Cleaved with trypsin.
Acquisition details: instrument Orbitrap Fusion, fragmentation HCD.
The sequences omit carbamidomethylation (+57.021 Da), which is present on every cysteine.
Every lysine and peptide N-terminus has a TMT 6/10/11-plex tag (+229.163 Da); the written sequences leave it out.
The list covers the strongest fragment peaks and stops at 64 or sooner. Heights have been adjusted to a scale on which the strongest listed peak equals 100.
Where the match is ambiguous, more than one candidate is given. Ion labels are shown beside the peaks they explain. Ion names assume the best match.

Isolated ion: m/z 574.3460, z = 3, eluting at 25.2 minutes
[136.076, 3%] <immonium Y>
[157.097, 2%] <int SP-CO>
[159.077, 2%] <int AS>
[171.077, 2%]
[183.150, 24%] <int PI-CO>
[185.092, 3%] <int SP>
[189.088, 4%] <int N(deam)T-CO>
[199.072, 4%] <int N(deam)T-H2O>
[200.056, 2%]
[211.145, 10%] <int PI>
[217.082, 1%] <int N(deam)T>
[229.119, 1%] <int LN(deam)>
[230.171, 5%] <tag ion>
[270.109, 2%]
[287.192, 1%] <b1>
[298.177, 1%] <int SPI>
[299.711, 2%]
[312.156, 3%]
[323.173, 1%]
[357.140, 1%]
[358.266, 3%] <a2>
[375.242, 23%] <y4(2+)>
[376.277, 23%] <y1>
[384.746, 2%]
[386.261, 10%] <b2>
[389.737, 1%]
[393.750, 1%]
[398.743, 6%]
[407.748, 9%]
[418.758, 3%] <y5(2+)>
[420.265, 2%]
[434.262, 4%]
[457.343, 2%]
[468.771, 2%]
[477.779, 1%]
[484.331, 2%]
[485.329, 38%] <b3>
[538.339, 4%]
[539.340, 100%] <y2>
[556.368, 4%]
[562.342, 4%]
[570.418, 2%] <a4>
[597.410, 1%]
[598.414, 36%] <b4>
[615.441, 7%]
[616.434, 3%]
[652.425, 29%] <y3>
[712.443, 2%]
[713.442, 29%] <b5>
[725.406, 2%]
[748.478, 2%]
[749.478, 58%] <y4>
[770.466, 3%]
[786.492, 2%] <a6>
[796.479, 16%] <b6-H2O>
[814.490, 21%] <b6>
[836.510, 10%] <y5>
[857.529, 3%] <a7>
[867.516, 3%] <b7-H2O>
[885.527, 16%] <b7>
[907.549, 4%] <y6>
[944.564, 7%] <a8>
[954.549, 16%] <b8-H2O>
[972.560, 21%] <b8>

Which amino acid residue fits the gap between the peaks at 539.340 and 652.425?
gap=113.085; residue=leucine or isoleucine (L/I); residue mass=113.084

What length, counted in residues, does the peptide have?
Residues: 12.

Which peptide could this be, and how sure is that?
GVVLN(deam)TASPIYK, secure